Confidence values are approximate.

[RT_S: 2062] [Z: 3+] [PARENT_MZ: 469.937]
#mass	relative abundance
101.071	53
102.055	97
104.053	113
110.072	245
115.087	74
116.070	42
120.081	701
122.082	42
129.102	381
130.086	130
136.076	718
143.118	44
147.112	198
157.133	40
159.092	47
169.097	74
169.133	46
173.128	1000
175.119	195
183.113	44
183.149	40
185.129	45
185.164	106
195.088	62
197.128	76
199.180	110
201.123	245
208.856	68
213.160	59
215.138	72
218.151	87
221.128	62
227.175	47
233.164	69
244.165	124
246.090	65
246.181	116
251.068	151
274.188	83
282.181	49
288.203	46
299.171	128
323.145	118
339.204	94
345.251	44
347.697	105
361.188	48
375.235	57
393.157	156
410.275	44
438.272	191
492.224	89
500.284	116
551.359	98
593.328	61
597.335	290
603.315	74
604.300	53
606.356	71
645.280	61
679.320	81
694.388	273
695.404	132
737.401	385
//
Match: PAIGVIYPPPEVR
Confidence: 0.99
Modified residues: none | Molecular formula: C67H106N16O17 | Matched intensity: 29% | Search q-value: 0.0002 | Measured neutral mass: 1406.789 Da | Order taken from the database: P1-A2, P10-E11
Assigned peaks: 175.12 = y1 | 274.19 = y2 | 500.28 = y4 | 597.34 = y5 | 299.17 = y5(2+) | 694.39 = y6 | 347.70 = y6(2+) | 169.10 = b2 | 282.18 = b3 | 339.20 = b4 | 438.27 = b5 | 551.36 = b6 | 410.28 = a5 | 102.06 = imm(E) | 136.08 = imm(Y)

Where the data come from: The sample comes from Pocillopora acuta. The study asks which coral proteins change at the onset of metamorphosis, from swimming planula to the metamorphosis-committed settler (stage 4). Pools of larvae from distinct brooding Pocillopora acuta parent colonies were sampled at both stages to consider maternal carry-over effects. The protease here was trypsin. The spectra come from Q Exactive HF, and fragmentation was by HCD.